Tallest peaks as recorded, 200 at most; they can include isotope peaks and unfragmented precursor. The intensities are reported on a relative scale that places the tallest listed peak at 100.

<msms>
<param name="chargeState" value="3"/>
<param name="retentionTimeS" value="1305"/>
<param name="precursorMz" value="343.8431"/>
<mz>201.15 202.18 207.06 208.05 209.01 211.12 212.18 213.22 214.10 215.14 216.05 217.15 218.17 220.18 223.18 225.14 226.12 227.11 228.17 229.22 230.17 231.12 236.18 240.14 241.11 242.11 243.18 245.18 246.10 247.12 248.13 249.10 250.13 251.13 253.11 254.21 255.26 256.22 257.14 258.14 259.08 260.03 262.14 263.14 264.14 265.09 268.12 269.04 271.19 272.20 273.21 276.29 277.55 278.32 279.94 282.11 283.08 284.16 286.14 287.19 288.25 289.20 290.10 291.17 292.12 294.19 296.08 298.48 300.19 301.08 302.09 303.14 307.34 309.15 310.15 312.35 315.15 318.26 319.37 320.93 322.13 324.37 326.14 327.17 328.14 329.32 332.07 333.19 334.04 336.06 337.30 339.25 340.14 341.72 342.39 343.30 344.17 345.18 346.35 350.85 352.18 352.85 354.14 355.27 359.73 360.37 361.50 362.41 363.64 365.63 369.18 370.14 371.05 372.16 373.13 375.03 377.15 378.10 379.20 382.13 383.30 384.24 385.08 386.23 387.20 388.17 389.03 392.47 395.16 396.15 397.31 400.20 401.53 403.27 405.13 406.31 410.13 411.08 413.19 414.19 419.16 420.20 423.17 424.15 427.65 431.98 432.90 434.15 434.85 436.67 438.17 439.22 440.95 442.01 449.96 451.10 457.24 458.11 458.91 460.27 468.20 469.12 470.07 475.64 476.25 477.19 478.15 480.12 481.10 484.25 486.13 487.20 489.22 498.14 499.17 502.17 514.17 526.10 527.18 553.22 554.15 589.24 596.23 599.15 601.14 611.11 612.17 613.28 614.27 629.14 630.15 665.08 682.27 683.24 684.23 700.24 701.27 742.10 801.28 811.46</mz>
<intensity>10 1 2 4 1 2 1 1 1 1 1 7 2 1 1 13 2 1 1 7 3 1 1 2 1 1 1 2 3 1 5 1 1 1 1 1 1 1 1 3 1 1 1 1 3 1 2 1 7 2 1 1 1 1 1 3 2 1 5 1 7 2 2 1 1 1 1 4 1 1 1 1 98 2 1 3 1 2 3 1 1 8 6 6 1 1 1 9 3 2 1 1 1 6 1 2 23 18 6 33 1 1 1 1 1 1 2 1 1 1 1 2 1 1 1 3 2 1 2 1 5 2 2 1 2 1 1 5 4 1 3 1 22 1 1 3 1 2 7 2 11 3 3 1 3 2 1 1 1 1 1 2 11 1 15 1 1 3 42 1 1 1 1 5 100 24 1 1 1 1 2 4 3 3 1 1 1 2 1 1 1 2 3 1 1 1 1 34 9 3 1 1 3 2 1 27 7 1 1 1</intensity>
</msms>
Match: LDTSHGMIR, probability 99%
Mods: none
Elemental formula: C42H72N14O14S
Bonds covered: 7 of 8
Protein match: Peptide methionine sulfoxide reductase MsrB (msrB, P54155)
Location: 79-87
Precursor neutral mass: 1028.507 Da
Ions assigned:
ion	m/z
y4	476.25
y5++	307.34
y8++	458.91
y5	613.28
y6++	350.85
y6	700.24
y4 13C	477.19
y7++	401.53
y8-H2O++	449.96
y3	419.16
a2	201.15
y5 13C	614.27
y6 13C	701.27
y2	288.25
b2	229.22
y3 13C	420.20

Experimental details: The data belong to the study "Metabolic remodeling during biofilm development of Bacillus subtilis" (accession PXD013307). The sample originates from Bacillus subtilis subsp. subtilis NCIB 3610 = ATCC 6051 = DSM 10. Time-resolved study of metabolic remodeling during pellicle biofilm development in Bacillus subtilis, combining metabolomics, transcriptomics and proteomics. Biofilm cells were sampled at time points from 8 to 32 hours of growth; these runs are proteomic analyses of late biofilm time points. Recorded for this sample: strain: NCIB 3610; material: pellicle biofilm cells; time: 32 h. Digested with trypsin. Acquired with HCD fragmentation. The fragment scans are low resolution (about ±0.5 m/z).